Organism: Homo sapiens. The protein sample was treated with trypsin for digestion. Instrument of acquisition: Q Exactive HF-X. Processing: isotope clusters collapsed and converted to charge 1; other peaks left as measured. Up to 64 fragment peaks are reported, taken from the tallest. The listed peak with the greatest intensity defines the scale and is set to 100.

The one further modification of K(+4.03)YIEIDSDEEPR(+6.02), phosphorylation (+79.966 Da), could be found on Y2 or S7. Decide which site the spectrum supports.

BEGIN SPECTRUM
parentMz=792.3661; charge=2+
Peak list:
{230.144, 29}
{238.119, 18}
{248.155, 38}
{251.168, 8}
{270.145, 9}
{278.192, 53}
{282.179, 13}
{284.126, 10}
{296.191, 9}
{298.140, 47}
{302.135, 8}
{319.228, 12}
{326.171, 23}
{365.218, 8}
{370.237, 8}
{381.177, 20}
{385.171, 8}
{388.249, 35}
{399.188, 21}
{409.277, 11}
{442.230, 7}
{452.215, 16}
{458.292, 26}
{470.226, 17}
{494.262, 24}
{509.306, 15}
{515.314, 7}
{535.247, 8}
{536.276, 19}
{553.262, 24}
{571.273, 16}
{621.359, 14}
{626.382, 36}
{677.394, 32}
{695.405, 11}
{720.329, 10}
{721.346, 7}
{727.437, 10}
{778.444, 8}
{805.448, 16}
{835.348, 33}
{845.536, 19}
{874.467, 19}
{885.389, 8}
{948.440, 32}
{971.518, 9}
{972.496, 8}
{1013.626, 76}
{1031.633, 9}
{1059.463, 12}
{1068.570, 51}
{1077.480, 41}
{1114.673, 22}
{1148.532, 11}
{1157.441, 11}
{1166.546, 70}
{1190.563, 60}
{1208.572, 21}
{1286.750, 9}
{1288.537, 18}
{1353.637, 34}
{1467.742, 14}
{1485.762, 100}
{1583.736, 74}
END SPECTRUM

The site is S7: K(+4.03)YIEIDS(+79.97)DEEPR(+6.02). A modification at S7 accounts for b2 at 296.191 and b3 at 409.277, whereas one at Y2 does not.

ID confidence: confident, 99%
Matched peaks: y2 278.192 | b2 296.191 | b3 409.277 | y4 536.276 | y6-H3PO4 720.329 | y7-H3PO4 835.348 | y8-H3PO4 948.440 | y9-H3PO4 1077.480 | y9-H2O 1157.441 | y10-H3PO4 1190.563 | b10-H3PO4 1208.572 | y10 1288.537 | y11-H3PO4 1353.637